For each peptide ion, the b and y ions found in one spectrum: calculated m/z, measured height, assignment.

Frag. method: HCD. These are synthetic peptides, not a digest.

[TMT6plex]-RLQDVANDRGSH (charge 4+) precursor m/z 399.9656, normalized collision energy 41
912.546 3.0 b6,
855.407 2.0 y8,
841.509 3.0 b5,
756.338 15.0 y7,
742.441 11.0 b4,
685.301 10.0 y6,
627.414 2.0 b3,
571.312 13.0 b8(2+),
513.798 9.0 b7(2+),
499.355 17.0 b2,
456.777 9.0 b6(2+),
456.231 6.0 y4,
452.251 2.0 b10(3+),
433.244 2.0 b9(3+),
421.258 13.0 b5(2+),
386.271 2.0 b1,
378.673 5.0 y7(2+),
371.724 100.0 b4(2+),
343.154 3.0 y6(2+),
314.211 11.0 b3(2+),
300.130 9.0 y3,
286.133 2.0 y5(2+),
250.181 2.0 b2(2+),
243.109 6.0 y2,
228.619 5.0 y4(2+),
193.639 11.0 b1(2+),
191.091 2.0 y5(3+),
156.077 53.0 y1

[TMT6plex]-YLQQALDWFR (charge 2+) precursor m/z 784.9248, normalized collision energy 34
1394.731 5.0 b9,
1247.662 5.0 b8,
1176.616 20.0 y9,
1063.532 11.0 y8,
1061.583 67.0 b7,
946.556 10.0 b6,
935.473 8.0 y7,
833.472 17.0 b5,
807.415 9.0 y6,
762.435 19.0 b4,
736.378 4.0 y5,
634.376 18.0 b3,
623.294 5.0 y4,
508.267 100.0 y3,
506.318 20.0 b2,
393.234 35.0 b1,
322.187 5.0 y2,
175.119 30.0 y1

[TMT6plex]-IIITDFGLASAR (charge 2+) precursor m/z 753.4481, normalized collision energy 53
989.587 3.0 b7,
932.565 2.0 b6,
785.497 22.0 b5,
721.399 15.0 y7,
670.470 4.0 b4,
574.331 3.0 y6,
569.422 14.0 b3,
517.309 2.0 y5,
456.338 46.0 b2,
404.225 6.0 y4,
343.254 100.0 b1,
333.188 7.0 y3,
246.156 12.0 y2,
175.119 63.0 y1

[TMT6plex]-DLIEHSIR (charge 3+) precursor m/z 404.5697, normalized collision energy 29
754.421 2.0 y6,
700.408 41.0 b4,
641.337 30.0 y5,
571.365 52.0 b3,
519.295 1.0 b7(2+),
512.294 57.0 y4,
462.753 6.0 b6(2+),
458.281 100.0 b2,
434.256 4.0 y7(2+),
419.237 16.0 b5(2+),
377.714 3.0 y6(2+),
375.235 76.0 y3,
345.197 38.0 b1,
321.172 7.0 y5(2+),
288.203 11.0 y2,
256.651 59.0 y4(2+),
175.119 21.0 y1

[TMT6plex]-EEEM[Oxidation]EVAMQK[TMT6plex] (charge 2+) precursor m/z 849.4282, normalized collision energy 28
1194.522 21.0 b8,
1081.558 21.0 y7,
1063.482 22.0 b7,
992.444 34.0 b6,
934.523 29.0 y6,
893.376 33.0 b5,
805.480 29.0 y5,
764.333 18.0 b4,
706.412 92.0 y4,
635.375 59.0 y3,
617.298 80.0 b3,
504.334 68.0 y2,
488.255 77.0 b2,
376.276 100.0 y1,
359.213 80.0 b1

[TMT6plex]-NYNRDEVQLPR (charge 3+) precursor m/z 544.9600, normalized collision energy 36
1361.701 1.0 b9,
1248.617 6.0 b8,
1120.558 5.0 b7,
1021.490 3.0 b6,
856.452 26.0 y7,
741.425 28.0 y6,
729.881 14.0 b10(2+),
681.354 32.0 b9(2+),
645.333 9.0 y10(2+),
624.812 100.0 b8(2+),
621.319 16.0 b3,
612.383 38.0 y5,
563.802 5.0 y9(2+),
560.783 30.0 b7(2+),
513.314 40.0 y4,
511.249 41.0 b6(2+),
507.276 22.0 b2,
506.780 3.0 y8(2+),
446.727 34.0 b5(2+),
389.214 12.0 b4(2+),
385.256 19.0 y3,
344.213 22.0 b1,
272.172 31.0 y2,
175.119 35.0 y1

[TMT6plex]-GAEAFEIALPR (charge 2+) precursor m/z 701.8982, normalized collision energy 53
947.504 2.0 b7,
834.419 54.0 b6,
705.377 57.0 b5,
698.420 2.0 y6,
569.377 8.0 y5,
558.308 100.0 b4,
487.271 85.0 b3,
456.293 7.0 y4,
385.256 5.0 y3,
358.229 27.0 b2,
287.192 31.0 b1,
272.172 41.0 y2,
175.119 46.0 y1

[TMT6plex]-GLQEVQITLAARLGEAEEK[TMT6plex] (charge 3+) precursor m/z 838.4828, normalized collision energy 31
1114.128 17.0 y18(2+),
1069.586 33.0 b18(2+),
1057.586 26.0 y17(2+),
1005.065 21.0 b17(2+),
1004.546 31.0 y7,
997.588 14.0 b7,
993.557 25.0 y16(2+),
929.036 30.0 y15(2+),
905.025 51.0 b15(2+),
891.462 31.0 y6,
884.504 19.0 b6,
879.502 24.0 y14(2+),
834.441 12.0 y5,
815.472 40.0 y13(2+),
756.445 21.0 b5,
755.451 17.0 b12(2+),
708.406 7.0 y11(2+),
705.398 35.0 y4,
657.377 22.0 b4,
634.361 9.0 y3,
616.346 9.0 y9(2+),
528.334 13.0 b3,
505.318 26.0 y2,
400.276 16.0 b2,
376.276 100.0 y1,
287.192 8.0 b1

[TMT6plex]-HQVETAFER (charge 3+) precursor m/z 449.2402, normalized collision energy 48
752.357 4.0 y6,
623.315 8.0 y5,
594.356 2.0 b3,
522.267 8.0 y4,
495.288 30.0 b2,
451.230 10.0 y3,
367.229 100.0 b1,
312.161 2.0 y5(2+),
304.162 6.0 y2,
248.147 18.0 b2(2+),
226.119 4.0 y3(2+),
184.118 25.0 b1(2+),
175.119 38.0 y1

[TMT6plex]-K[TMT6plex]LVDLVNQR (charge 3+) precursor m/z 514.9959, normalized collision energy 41
1027.692 2.0 b5,
956.552 9.0 y8,
914.608 4.0 b4,
843.468 7.0 y7,
744.400 14.0 y6,
629.373 35.0 y5,
620.905 6.0 b7(2+),
587.428 2.0 b1,
563.884 7.0 b6(2+),
516.289 5.0 y4,
514.349 27.0 b5(2+),
457.807 100.0 b4(2+),
417.220 4.0 y3,
400.294 7.0 b3(2+),
350.760 11.0 b2(2+),
303.178 4.0 y2,
294.218 14.0 b1(2+),
175.119 20.0 y1